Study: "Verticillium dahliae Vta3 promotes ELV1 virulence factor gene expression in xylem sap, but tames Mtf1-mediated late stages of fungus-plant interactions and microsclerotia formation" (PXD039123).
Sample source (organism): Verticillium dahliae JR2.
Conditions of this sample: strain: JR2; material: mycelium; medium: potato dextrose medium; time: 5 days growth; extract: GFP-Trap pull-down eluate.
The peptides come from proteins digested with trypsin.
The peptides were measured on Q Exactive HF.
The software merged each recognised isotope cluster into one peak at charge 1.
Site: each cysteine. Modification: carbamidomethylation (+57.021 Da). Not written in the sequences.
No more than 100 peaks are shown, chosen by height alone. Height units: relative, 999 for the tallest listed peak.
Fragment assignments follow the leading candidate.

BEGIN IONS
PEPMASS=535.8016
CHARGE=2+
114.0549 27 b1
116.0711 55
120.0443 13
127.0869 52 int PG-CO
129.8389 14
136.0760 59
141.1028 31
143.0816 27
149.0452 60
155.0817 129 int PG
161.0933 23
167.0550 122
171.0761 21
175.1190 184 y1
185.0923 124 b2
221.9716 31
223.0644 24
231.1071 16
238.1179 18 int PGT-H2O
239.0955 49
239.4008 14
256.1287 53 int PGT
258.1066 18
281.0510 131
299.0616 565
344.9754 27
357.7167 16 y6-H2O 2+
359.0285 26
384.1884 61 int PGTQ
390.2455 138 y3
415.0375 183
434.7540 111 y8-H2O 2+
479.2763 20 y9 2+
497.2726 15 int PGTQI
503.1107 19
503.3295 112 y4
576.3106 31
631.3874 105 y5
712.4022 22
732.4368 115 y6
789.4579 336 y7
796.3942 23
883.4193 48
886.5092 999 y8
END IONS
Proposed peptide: [+42.0106]-AAPGTQISKR
Match confidence: 0.99
Modified residues: acetylation on the N-terminus
Formula: C45H79N15O15
Precursor error: +0.6 ppm
Backbone bonds with an ion: 8 of 9
Taxon: Verticillium dahliae